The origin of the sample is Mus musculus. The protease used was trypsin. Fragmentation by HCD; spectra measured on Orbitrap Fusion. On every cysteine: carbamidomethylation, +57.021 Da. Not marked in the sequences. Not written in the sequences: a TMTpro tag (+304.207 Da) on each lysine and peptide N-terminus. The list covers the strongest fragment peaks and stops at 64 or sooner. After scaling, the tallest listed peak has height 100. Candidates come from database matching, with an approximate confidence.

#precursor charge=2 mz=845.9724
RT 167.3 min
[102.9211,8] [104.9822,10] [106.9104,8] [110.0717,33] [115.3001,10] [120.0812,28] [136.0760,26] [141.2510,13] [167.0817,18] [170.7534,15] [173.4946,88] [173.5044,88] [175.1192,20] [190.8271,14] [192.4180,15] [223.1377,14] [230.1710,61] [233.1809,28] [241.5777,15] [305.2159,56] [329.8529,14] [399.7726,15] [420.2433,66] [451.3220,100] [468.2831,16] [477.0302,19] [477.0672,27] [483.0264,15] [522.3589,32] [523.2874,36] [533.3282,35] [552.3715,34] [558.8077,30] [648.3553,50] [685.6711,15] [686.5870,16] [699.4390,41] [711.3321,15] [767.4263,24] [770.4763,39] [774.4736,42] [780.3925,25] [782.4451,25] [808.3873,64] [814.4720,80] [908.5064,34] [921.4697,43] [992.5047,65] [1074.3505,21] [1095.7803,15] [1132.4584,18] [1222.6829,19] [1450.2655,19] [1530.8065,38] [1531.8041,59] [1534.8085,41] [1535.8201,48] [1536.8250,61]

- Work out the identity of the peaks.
  451.3220: y1; 552.3715: y2; 699.4390: y3; 770.4763: y4; 420.2433: b1; 533.3282: b2; 648.3553: b3; 808.3873: b4; 921.4697: b5; 992.5047: b6; 780.3925: a4; 120.0812: immonium F; 305.2159: cleaved tag

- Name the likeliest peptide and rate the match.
  DIDCIAFTK (0.99)

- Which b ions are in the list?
  b1, b2, b3, b4, b5 and b6.

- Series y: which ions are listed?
  y1, y2, y3 and y4.